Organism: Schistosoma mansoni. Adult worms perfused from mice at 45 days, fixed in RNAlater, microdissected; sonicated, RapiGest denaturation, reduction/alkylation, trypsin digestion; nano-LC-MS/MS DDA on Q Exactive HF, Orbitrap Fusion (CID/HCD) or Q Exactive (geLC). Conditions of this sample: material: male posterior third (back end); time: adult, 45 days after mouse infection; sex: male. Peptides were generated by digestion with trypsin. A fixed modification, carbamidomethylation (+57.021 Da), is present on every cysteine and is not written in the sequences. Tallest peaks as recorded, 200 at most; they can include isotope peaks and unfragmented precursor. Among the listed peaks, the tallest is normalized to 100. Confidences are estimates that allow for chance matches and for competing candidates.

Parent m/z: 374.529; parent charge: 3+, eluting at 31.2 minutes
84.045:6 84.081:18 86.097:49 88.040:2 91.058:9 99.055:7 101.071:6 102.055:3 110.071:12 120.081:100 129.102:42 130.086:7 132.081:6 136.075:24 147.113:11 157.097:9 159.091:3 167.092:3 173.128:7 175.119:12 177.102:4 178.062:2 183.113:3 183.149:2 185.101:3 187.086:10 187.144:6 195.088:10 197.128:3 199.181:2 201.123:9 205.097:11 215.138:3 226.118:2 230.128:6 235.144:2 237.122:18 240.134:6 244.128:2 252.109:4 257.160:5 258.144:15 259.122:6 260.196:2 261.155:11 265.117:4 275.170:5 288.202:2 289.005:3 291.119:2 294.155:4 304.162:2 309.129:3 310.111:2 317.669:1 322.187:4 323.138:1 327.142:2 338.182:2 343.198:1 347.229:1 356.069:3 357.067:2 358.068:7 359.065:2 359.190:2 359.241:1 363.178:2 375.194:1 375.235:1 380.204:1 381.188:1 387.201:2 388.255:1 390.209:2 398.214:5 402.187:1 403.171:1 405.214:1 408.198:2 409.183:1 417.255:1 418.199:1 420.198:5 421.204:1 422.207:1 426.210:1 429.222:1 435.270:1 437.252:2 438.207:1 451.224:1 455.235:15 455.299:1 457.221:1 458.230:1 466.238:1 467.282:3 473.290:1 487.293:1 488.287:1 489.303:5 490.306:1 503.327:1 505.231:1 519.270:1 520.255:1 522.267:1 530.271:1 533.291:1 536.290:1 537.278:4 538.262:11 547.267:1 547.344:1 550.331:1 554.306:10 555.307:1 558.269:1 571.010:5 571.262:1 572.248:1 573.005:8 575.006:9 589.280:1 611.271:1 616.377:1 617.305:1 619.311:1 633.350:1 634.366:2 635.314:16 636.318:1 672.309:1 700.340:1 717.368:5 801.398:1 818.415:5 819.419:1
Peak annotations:
84.081 imm. K-NH3
110.071 imm. H
120.081 imm. F
129.102 y1-H2O
130.086 y1-NH3
136.075 imm. Y
147.113 y1
177.102 a2
187.086 b2-H2O
205.097 b2
240.134 int. GVT-H2O
244.128 y2-NH3
258.144 int. GVT
261.155 y2
294.155 int. VGH
304.162 b3
309.129 int. GHN
359.190 y6 2+
380.204 y3-H2O
381.188 y3-NH3
387.201 b4-H2O
398.214 y3
405.214 b4
408.198 int. VGHN
421.204 int. GVTY
438.207 y4-NH3
455.235 y4
457.221 int. YVGH
537.278 y5-NH3
554.306 y5
555.307 y5 iso1
700.340 y6-NH3
717.368 y6
818.415 y7
819.419 y7 iso1
Peptide: FGVTYVGHNK
Reliability: 0.99
Close rivals: n/a
Mods: none; Elemental formula: C52H76N14O14; Monoisotopic mass: 1120.5665 Da; Share of listed intensity explained: 49%; Backbone bonds with an ion: 8 of 9; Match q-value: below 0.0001; Protein: Putative mitochondrial import receptor subunit tom40 (G4VRE1); Location: 83-92; Residues whose order the peaks leave open: F1-G2